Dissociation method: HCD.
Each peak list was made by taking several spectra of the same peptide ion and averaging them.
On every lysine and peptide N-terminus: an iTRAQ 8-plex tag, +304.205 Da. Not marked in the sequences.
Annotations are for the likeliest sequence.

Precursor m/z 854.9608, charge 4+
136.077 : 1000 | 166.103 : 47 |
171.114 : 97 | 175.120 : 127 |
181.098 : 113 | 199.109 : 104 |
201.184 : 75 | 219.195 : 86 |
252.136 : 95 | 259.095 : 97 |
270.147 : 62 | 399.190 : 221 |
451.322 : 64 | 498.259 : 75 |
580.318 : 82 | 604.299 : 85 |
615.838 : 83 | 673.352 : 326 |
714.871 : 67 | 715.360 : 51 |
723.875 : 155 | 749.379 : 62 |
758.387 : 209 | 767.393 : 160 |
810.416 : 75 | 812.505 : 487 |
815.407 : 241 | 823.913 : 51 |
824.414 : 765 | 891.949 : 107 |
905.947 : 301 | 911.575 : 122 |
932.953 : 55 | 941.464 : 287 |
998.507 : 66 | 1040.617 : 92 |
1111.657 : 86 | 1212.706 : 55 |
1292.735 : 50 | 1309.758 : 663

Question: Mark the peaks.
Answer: 136.077 [immonium Y], 824.414 [b12^2+], 1309.758 [y12], 812.505 [y7], 673.352 [b9^2+], 905.947 [b13^2+], 941.464 [b14^2+], 815.407 [b12-18^2+], 399.190 [int(PTAE)], 758.387 [b11-18^2+], 767.393 [b11^2+], 723.875 [b10^2+], 175.120 [y1], 911.575 [y8], 181.098 [int(PT-18)], 199.109 [int(PT)], 171.114 [int(PT-28)], 259.095 [int(EE)], 252.136 [int(PTA-18)], 1040.617 [y9], 1111.657 [y10], 615.838 [b8^2+], 580.318 [b7^2+], 498.259 [int(PTAEV)], 714.871 [b10-18^2+], 270.147 [int(PTA)], 1212.706 [y11], 932.953 [b14-17^2+], 715.360 [b10-17^2+], 1292.735 [y12-17]

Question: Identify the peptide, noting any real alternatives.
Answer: TRPLEEEADTSNYALIPTAEVPLTNLVR
ID confidence: near certain, 99%
Competing matches: nothing close

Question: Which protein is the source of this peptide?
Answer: Serine--tRNA ligase (serS, P0A8L1), residues 220 to 247.

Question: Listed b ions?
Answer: b7, b8, b9, b10, b11, b12, b13 and b14.